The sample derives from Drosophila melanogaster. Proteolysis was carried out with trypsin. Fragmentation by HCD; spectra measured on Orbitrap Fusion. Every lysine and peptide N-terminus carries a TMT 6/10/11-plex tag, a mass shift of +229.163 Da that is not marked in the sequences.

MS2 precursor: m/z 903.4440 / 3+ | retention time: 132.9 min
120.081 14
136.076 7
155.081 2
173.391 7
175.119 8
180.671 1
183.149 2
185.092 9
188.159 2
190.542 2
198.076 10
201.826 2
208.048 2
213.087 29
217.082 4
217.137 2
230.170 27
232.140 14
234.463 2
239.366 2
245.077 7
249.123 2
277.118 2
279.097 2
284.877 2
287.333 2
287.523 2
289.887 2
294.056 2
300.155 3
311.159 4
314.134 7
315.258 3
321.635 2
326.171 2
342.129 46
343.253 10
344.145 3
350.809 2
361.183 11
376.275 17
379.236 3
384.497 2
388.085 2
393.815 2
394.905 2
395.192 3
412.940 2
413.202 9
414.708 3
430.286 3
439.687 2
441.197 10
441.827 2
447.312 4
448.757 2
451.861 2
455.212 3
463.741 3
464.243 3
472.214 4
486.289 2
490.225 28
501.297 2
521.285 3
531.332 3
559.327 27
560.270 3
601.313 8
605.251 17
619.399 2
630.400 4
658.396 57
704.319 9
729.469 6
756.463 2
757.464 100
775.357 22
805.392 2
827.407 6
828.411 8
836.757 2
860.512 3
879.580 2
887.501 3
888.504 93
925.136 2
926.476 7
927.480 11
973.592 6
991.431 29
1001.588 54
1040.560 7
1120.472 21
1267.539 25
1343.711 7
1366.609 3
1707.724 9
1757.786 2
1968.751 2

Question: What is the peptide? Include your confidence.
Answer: LSEVVMLPDEVFESEAVDEEGR - near certain, 99%

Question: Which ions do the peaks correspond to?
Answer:
- 175.119: y1
- 232.140: y2
- 361.183: y3
- 490.225: y4
- 605.251: y5
- 704.319: y6
- 775.357: y7
- 991.431: y9
- 1120.472: y10
- 1267.539: y11
- 1366.609: y12
- 1707.724: y15
- 343.253: b1
- 430.286: b2
- 559.327: b3
- 658.396: b4
- 757.464: b5
- 888.504: b6
- 1001.588: b7
- 472.214: y4-H2O
- 315.258: a1
- 531.332: a3
- 630.400: a4
- 729.469: a5
- 860.512: a6
- 973.592: a7
- 185.092: internal PD-CO
- 213.087: internal PD
- 217.082: internal SE
- 245.077: internal DE
- 249.123: internal FE-CO
- 277.118: internal FE
- 300.155: internal EAV
- 326.171: internal LPD
- 342.129: internal PDE
- 344.145: internal DEV
- 441.197: internal PDEV
- 455.212: internal LPDE
- 120.081: imm. F
- 230.170: whole tag

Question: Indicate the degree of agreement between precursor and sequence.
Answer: We calculate m/z 903.4440, so the error is 0.0 ppm.

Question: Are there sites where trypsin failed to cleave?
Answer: Missed cleavages: none.

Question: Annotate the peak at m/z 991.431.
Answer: The peak at m/z 991.431 comes from y9, that is, the last 9 residues (SEAVDEEGR), charge 1+.